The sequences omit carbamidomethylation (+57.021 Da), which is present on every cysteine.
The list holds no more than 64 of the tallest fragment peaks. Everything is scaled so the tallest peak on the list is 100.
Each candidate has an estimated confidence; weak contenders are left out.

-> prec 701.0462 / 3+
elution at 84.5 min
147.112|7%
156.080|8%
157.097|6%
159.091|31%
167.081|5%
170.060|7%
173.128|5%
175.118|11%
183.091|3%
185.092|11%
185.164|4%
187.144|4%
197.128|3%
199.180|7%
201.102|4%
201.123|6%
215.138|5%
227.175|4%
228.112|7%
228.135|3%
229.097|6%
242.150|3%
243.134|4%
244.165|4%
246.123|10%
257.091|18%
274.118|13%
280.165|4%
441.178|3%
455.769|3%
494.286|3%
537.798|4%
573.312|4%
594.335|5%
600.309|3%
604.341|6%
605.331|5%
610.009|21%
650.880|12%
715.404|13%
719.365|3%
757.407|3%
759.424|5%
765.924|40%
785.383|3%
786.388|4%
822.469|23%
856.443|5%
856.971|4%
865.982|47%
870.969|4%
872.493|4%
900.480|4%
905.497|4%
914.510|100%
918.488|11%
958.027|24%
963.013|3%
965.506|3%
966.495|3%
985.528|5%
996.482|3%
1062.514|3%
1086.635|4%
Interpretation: WSPSLTELLRPTFPGMLR (0.99)
PTMs: none
Precursor mass error: -1.1 ppm
Intensity explained: 74%
Backbone bonds with an ion: 12 of 17
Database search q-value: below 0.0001
Observed mass: 2100.117 Da
Order not fixed by the main ion series: P11-F13, P14-L17
Interpreted peaks: y16++ 914.510, y15++ 865.982, y13++ 765.924, imm(W) 159.091, y17++ 958.027, y14++ 822.469, y16+++ 610.009, b2 274.118, y12++ 715.404, y11++ 650.880, y1 175.118, y8 918.488, internal SP 185.092, a2 246.123, internal LL-CO 199.180, internal SL 201.123, internal SP-CO 157.097, internal SL-CO 173.128, internal LT 215.138, y10++ 594.335, internal SP-H2O 167.081, y5 573.312, y16-H2O++ 905.497, internal LL 227.175, y15-H2O++ 856.971, y8-H2O 900.480, internal LT-CO 187.144, y9++ 537.798, internal EL 243.134, y13-NH3++ 757.407, internal LT-H2O 197.128

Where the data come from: Sample source (organism): Nasonia vitripennis. The digest was prepared with trypsin. Measurements were performed with Q Exactive HF as the instrument.